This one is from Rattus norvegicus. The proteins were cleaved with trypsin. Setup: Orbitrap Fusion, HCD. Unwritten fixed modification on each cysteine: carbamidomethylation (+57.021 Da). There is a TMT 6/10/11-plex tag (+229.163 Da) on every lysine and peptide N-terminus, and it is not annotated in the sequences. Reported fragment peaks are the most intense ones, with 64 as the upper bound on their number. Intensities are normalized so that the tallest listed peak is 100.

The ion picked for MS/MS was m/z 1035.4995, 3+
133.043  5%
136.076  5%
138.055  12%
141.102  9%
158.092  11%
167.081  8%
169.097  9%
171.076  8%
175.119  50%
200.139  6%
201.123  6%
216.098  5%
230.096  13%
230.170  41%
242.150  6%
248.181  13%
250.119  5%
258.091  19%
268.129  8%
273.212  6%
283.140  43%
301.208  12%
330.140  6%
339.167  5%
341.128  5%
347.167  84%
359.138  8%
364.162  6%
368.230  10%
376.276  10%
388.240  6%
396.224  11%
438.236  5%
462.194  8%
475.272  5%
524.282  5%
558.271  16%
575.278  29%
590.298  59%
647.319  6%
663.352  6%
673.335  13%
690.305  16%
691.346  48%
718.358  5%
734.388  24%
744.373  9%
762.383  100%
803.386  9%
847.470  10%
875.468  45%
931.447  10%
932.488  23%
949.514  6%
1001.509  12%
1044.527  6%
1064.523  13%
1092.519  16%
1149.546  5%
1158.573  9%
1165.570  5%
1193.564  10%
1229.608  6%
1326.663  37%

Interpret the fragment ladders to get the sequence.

Since the precursor at m/z 1035.4995 has charge 3+, its neutral mass is 3103.477 Da.

y series, reading in from the C-terminus, initial value water plus a proton (19.018):
y1 175.119: +156.101 = R
y3 347.167: +172.048 = possibly D + G (order not shown)
y4 462.194: +115.027 = D
y5 575.278: +113.084 = L/I
y6 690.305: +115.027 = D
y7 803.386: +113.081 = L/I
y8 931.447: +128.061 = Q
y9 1044.527: +113.080 = L/I
y10 1158.573: +114.046 = N
y11 1229.608: +71.035 = A
y12 1326.663: +97.055 = P
Intact peptide (MH+) less the final y ion: 1777.82 = residues not identified by this step

b series, read from the N-terminus, beginning at a proton (1.007):
b1 301.208: +300.201 = A with the terminal +229.16
b2 388.240: +87.032 = S
b3 475.272: +87.032 = S
b4 590.298: +115.026 = D
b5 691.346: +101.048 = T
b6 762.383: +71.037 = A
b7 875.468: +113.085 = L/I
b8 932.488: +57.020 = G
b9 1092.519: +160.031 = C(+57.02)
b10 1193.564: +101.045 = T

b 1193.564 plus y 1326.663 differs from the neutral mass plus two protons by 585.26 = residues not identified by this step

The steps fix ASSDTALGCT[585.26]PANLQLDLD[172.048]R, where a mass stands for residues that they leave open. L is written for L/I.

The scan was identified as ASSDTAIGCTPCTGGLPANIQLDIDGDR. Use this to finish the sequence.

585.26: PC[Carbamidomethyl]TGGL, 585.258 by calculation
172.048: GD, 172.048 by calculation
Whole peptide: calculated 3103.475 Da, measured 3103.477.

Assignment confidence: 99%
Peak identities: y_1 175.12, y_3 347.17, y_4 462.19, y_5 575.28, y_6 690.31, y_7 803.39, y_8 931.45, y_9 1044.53, y_10 1158.57, y_11 1229.61, y_12 1326.66, b_1 301.21, b_2 388.24, b_3 475.27, b_4 590.30, b_5 691.35, b_6 762.38, b_7 875.47, b_8 932.49, b_9 1092.52, b_10 1193.56, y_1-NH3 158.09, y_3-NH3 330.14, b_5-H2O 673.34, b_6-H2O 744.37, a_1 273.21, a_5 663.35, a_6 734.39, a_7 847.47, a_9 1064.52, a_10 1165.57, PA-CO internal 141.10, PA internal 169.10, TGG internal 216.10, PC-CO internal 230.10, IQ internal 242.15, PC internal 258.09, PAN internal 283.14, CTP-H2O internal 341.13, CTP internal 359.14, LPAN internal 396.22, PANIQ internal 524.28, C(cam) immonium 133.04, whole tag 230.17